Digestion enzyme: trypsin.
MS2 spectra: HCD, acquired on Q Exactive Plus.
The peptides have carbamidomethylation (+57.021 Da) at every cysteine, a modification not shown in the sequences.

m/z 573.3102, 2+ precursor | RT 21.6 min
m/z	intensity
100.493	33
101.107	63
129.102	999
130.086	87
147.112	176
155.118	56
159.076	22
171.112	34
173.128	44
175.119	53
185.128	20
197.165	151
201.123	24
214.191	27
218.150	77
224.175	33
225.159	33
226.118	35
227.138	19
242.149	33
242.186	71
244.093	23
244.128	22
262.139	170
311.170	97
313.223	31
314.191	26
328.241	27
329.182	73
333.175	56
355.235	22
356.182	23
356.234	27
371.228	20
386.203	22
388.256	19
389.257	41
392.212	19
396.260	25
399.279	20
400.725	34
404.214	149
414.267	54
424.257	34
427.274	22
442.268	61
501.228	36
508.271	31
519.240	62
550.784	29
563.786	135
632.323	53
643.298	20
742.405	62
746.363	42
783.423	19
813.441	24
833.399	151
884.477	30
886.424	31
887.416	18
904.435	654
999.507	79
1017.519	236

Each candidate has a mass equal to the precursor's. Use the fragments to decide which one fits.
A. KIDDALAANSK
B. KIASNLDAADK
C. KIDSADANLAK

Pick B, KIASNLDAADK. Matched b and y fragment ions: 5 for A, 17 for B and 6 for C.

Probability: 0.99
Fragment assignments:
ion	m/z
y1-H2O	129.102
y9	904.435
y10	1017.519
y1	147.112
y2	262.139
y8	833.399
y4	404.214
y1-NH3	130.086
b10	999.507
b2	242.186
a1	101.107
b7	742.405
y5	519.240
y3	333.175
y6	632.323
y7	746.363
y5-H2O	501.228
b2-H2O	224.175
b2-NH3	225.159
b3	313.223
y9-H2O	886.424
b9	884.477
a2	214.191
b6++	314.191
b8	813.441
y4-H2O	386.203
int. AS	159.076
y2-H2O	244.128
int. IA	185.128
y9-NH3	887.416